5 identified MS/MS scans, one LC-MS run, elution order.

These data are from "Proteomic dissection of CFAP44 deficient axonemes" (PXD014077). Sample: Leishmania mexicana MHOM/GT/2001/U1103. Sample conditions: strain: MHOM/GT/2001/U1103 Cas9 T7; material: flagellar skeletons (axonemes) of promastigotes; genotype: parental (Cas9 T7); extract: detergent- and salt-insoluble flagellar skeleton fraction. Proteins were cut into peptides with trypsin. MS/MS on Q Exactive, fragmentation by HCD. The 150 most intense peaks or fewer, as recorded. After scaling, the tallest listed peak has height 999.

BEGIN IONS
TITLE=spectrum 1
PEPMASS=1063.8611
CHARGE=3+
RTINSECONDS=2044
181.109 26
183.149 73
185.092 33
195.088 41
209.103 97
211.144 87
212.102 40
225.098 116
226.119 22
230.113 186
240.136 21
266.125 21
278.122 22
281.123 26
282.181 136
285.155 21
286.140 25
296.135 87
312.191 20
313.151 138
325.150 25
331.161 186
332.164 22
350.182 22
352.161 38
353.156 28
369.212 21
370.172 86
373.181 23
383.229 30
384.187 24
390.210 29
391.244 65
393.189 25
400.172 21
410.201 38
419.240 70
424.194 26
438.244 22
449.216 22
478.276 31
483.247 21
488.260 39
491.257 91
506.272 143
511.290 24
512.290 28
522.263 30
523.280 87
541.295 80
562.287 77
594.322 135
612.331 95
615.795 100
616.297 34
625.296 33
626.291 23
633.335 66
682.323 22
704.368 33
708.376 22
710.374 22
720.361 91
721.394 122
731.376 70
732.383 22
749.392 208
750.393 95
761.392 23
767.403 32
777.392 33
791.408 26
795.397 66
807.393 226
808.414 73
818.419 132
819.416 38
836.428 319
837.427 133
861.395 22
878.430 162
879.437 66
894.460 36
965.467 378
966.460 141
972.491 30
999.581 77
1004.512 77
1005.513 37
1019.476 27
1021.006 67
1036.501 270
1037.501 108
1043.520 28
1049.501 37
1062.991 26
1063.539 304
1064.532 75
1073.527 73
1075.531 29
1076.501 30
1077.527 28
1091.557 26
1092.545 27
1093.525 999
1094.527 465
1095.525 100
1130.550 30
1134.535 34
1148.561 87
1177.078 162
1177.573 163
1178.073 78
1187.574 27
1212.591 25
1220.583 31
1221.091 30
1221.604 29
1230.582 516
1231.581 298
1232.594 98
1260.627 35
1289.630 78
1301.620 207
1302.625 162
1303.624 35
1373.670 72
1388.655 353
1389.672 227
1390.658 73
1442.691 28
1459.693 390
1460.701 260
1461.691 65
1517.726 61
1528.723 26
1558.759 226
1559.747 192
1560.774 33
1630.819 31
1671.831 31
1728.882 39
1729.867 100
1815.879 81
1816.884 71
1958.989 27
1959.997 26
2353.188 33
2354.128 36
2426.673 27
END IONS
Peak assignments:
390.210	y3
491.257	y4
562.287	y5
633.335	y6
720.361	y7
807.393	y8
878.430	y9
965.467	y10
1036.501	y11
1093.525	y12
1230.582	y13
615.795	y13^2
1301.620	y14
1388.655	y15
1459.693	y16
1558.759	y17
1671.831	y18
1728.882	y19
1815.879	y20
972.491	y22^2
1021.006	y23^2
1049.501	y24^2
2353.188	y27
1177.078	y27^2
1220.583	y28^2
230.113	b3
331.161	b4
541.295	b6
612.331	b7
749.392	b8
836.428	b9
1004.512	b11
1091.557	b12
1148.561	b13
1373.670	b16
1517.726	b18
1630.819	b19
1729.867	b20
1958.989	b23
373.181	y3-NH3
861.395	y9-NH3
1019.476	y11-NH3
1075.531	y12-H2O
1076.501	y12-NH3
1212.591	y13-H2O
212.102	b3-H2O
313.151	b4-H2O
410.201	b5-H2O
523.280	b6-H2O
594.322	b7-H2O
731.376	b8-H2O
818.419	b9-H2O
1073.527	b12-H2O
1130.550	b13-H2O
1442.691	b17-H2O
721.394	a8
181.109	AH-CO internal
183.149	PL-CO internal
185.092	SP internal
195.088	HG internal
209.103	AH internal
211.144	PL internal
225.098	HS internal
226.119	PGA internal
266.125	AHG internal
278.122	AHS-H2O internal
282.181	PLA internal
296.135	AHS internal
312.191	TPL internal
353.156	SAHG internal
370.172	PGASG internal
383.229	ATPL internal
393.189	AHSP internal
419.240	PLAH internal
506.272	PLAHS internal
332.164	b4+i
616.297	y13^2+i
732.383	b8-H2O+i
750.393	b8+i
819.416	b9-H2O+i
837.427	b9+i
879.437	y9+i
1005.513	b11+i
1037.501	y11+i
1094.527	y12+i
1095.525	y12+2i
1177.573	y27^2+i
1178.073	y27^2+2i
1221.091	y28^2+i
1231.581	y13+i
1232.594	y13+2i
1302.625	y14+i
1303.624	y14+2i
1460.701	y16+i
1816.884	y20+i
1959.997	b23+i
Likeliest peptide: SAATPLAHSPASGPGASGIVASAHGASASSAATSQR via the M+1 peak
How sure: 99%

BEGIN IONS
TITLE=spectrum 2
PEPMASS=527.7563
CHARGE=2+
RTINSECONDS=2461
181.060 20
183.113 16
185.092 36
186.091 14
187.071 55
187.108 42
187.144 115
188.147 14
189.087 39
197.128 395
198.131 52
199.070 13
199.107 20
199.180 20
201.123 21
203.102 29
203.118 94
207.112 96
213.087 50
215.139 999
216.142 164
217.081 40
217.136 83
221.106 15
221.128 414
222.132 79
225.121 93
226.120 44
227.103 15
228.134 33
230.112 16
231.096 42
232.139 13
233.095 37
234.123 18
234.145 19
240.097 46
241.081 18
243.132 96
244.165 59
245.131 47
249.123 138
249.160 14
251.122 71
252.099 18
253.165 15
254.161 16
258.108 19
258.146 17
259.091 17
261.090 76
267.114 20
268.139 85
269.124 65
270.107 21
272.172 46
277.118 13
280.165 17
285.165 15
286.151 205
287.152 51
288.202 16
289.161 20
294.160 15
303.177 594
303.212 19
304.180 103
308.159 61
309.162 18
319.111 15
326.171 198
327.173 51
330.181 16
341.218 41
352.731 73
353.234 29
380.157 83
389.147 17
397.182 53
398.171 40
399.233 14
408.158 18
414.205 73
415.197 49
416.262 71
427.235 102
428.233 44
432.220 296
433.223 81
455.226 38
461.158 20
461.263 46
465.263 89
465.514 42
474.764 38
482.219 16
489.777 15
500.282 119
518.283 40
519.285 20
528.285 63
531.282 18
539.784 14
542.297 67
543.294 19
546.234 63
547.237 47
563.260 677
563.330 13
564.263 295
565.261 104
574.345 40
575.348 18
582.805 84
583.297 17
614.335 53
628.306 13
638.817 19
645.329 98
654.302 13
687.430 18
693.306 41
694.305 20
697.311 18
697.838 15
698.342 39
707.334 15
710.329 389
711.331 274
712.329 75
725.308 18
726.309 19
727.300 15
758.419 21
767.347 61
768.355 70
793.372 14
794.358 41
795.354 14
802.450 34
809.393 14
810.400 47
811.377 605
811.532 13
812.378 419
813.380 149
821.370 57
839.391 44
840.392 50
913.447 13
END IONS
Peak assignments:
303.177	y2
432.220	y3
563.260	y4
710.329	y5
811.377	y6
243.132	b2
285.165	y2-H2O
286.151	y2-NH3
414.205	y3-H2O
415.197	y3-NH3
546.234	y4-NH3
693.306	y5-NH3
793.372	y6-H2O
397.182	y6-H2O^2
225.121	b2-H2O
326.171	b3-H2O
215.139	a2
221.128	TF-CO internal
230.112	EQ-CO internal
233.095	ME-CO internal
240.097	EQ-H2O internal
249.123	TF internal
258.108	EQ internal
261.090	ME internal
389.147	MEQ internal
408.158	FME internal
216.142	a2+i
222.132	TF-CO internal+i
287.152	y2-NH3+i
304.180	y2+i
327.173	b3-H2O+i
433.223	y3+i
547.237	y4-NH3+i
564.263	y4+i
565.261	y4+2i
694.305	y5-NH3+i
711.331	y5+i
712.329	y5+2i
812.378	y6+i
813.380	y6+2i
Likeliest peptide: EITFMEQR via the M+1 peak
How sure: 99%

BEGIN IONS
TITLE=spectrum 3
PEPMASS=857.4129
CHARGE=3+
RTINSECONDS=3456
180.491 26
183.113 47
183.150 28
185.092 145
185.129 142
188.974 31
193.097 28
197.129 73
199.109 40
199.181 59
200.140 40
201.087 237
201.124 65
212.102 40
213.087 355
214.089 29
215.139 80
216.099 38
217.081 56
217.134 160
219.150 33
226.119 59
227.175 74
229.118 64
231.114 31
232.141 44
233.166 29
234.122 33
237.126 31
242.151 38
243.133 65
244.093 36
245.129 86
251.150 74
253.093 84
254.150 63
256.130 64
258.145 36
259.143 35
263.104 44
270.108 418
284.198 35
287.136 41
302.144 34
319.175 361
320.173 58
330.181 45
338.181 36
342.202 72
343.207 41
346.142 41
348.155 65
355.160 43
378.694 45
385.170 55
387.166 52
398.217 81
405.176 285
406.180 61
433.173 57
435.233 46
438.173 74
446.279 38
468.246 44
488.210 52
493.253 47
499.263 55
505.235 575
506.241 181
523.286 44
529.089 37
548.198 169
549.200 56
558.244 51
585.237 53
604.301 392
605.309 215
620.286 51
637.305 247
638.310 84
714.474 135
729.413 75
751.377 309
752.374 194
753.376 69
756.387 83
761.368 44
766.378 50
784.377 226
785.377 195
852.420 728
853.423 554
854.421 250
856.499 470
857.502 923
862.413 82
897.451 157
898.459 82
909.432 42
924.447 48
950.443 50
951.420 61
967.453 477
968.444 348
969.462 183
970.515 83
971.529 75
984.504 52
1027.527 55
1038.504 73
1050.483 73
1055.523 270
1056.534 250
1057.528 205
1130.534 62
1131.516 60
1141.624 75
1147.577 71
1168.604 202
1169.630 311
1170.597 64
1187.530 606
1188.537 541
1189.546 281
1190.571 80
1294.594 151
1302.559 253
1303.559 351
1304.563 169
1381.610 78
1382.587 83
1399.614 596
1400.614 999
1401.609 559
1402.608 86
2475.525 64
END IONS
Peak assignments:
232.141	y2
319.175	y3
505.235	y5
604.301	y6
751.377	y7
852.420	y8
967.453	y9
1187.530	y11
1302.559	y12
1399.614	y13
200.140	b2
637.305	b6
784.377	b7
897.451	b8
984.504	b9
1055.523	b10
1168.604	b11
302.144	y3-NH3
216.099	y4-NH3^2
488.210	y5-NH3
1381.610	y13-H2O
1382.587	y13-NH3
183.113	b2-NH3
620.286	b6-NH3
1038.504	b10-NH3
1027.527	a10
185.092	PD-CO internal
185.129	AL internal
201.124	IS internal
213.087	PD internal
217.081	DT internal
253.093	HD internal
263.104	DF internal
270.108	PDG internal
433.173	PDGY internal
438.173	NAHD internal
548.198	PDGYD internal
214.089	PD internal+i
506.241	y5+i
549.200	PDGYD internal+i
605.309	y6+i
638.310	b6+i
752.374	y7+i
753.376	y7+2i
785.377	b7+i
853.423	y8+i
854.421	y8+2i
898.459	b8+i
1056.534	b10+i
1057.528	b10+2i
1188.537	y11+i
1189.546	y11+2i
1303.559	y12+i
1304.563	y12+2i
1400.614	y13+i
1401.609	y13+2i
1402.608	y13+3i
Likeliest peptide: KANAHDFISALPDGYDTFVGESGR via the M+3 peak
How sure: 99%

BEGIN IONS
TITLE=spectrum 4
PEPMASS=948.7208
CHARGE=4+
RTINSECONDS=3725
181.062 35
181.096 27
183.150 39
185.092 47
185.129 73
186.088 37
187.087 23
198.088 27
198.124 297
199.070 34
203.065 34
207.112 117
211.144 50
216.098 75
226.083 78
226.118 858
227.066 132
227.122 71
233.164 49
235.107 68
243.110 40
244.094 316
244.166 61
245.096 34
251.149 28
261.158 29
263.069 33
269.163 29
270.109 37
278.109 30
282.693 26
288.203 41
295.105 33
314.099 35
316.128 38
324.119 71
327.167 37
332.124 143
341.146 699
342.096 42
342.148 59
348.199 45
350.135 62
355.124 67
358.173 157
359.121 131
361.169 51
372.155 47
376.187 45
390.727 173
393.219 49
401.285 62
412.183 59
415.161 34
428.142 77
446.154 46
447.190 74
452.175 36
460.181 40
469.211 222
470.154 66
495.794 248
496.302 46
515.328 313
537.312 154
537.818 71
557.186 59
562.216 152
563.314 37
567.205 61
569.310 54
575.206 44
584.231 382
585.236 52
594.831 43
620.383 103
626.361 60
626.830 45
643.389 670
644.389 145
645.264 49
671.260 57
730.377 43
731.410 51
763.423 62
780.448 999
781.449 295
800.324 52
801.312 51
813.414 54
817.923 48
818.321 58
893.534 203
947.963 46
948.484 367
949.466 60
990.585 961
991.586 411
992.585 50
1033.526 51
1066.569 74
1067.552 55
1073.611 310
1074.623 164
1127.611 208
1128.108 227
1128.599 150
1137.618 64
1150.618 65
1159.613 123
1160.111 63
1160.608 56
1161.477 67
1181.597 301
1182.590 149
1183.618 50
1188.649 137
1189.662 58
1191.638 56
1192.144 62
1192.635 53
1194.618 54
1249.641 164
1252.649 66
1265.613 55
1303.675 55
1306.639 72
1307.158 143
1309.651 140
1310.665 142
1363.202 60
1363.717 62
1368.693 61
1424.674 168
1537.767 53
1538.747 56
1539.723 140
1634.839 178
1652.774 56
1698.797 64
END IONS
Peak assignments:
288.203	y2
401.285	y3
515.328	y4
643.389	y5
780.448	y6
390.727	y6^2
893.534	y7
990.585	y8
495.794	y8^2
1137.618	y9
569.310	y9^2
1252.649	y10
626.830	y10^2
1159.613	y20^2
185.129	b2
626.361	y5-NH3
763.423	y6-NH3
537.312	y9-CH4SO^2
1188.649	y10-CH4SO
594.831	y10-CH4SO^2
1303.675	y11-CH4SO
1537.767	y13-CH4SO
1634.839	y14-CH4SO
1127.611	y20-CH4SO^2
1150.618	y20-H2O^2
393.219	b4-NH3
332.124	DSF-H2O internal
341.146	PQD internal
350.135	DSF internal
359.121	DQD internal
372.155	QDQ internal
376.187	FLD internal
412.183	APQD internal
446.154	DQDS internal
447.190	PSFD internal
562.216	PSFDD internal
584.231	PQDQD internal
671.260	PQDQDS internal
342.148	PQD internal+i
537.818	y9-CH4SO^2+i
585.236	PQDQD internal+i
644.389	y5+i
781.449	y6+i
991.586	y8+i
992.585	y8+2i
1128.108	y20-CH4SO^2+i
1160.111	y20^2+i
1160.608	y20^2+2i
1189.662	y10-CH4SO+i
Likeliest peptide: IAPQDQDSFLDDQPGVRPIPSFDDM(ox)PLHQNLLR via the M+1 peak
How sure: 85%

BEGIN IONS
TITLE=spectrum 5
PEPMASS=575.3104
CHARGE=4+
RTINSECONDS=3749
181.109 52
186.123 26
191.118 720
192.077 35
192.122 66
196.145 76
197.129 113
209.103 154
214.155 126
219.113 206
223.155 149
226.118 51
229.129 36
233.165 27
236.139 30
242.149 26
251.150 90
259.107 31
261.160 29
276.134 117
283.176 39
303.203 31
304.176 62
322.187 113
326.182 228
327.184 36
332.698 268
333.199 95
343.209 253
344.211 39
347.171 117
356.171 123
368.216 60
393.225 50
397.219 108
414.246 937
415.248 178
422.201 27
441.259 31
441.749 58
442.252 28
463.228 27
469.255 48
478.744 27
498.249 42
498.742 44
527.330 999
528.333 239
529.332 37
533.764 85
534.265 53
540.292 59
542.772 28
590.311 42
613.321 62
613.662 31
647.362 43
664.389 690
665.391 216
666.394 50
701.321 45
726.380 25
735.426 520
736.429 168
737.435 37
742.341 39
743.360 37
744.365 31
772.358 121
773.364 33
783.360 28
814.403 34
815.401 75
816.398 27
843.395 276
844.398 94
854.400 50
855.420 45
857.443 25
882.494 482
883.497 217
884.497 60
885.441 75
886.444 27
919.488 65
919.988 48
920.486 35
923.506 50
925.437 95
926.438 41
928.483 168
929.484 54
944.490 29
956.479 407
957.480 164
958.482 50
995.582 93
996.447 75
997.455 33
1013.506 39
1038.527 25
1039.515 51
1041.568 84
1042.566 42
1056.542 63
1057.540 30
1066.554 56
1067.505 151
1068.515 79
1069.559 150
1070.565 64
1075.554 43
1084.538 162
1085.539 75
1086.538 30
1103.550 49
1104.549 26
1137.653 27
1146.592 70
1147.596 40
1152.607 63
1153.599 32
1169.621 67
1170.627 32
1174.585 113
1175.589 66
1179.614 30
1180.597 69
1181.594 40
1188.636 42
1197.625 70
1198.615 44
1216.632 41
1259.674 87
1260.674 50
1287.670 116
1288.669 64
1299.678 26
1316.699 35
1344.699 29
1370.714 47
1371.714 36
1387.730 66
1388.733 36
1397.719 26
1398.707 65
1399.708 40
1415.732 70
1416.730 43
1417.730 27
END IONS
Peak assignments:
343.209	y3
414.246	y4
527.330	y5
664.389	y6
332.698	y6^2
735.426	y7
368.216	y7^2
882.494	y8
441.749	y8^2
995.582	y9
1137.653	y11
919.488	y18^2
613.321	y18^3
219.113	b2
347.171	b3
1415.732	b14
229.129	y2-NH3
326.182	y3-NH3
397.219	y4-NH3
647.362	y6-NH3
1397.719	b14-H2O
1398.707	b14-NH3
191.118	a2
1387.730	a14
181.109	AH-CO internal
209.103	AH internal
214.155	QI-CO internal
223.155	HI-CO internal
233.165	IF-CO internal
242.149	QI internal
251.150	HI internal
261.160	IF internal
276.134	FQ internal
322.187	AHI internal
356.171	FAH internal
393.225	AHIA internal
469.255	IFAH internal
192.122	a2+i
327.184	y3-NH3+i
333.199	y6^2+i
344.211	y3+i
415.248	y4+i
442.252	y8^2+i
528.333	y5+i
529.332	y5+2i
665.391	y6+i
666.394	y6+2i
736.429	y7+i
737.435	y7+2i
883.497	y8+i
884.497	y8+2i
919.988	y18^2+i
920.486	y18^2+2i
1388.733	a14+i
1399.708	b14-NH3+i
1416.730	b14+i
1417.730	b14+2i
Likeliest peptide: AFQITEDRGAAAAIFAHIAPAR via the M+1 peak
How sure: 99%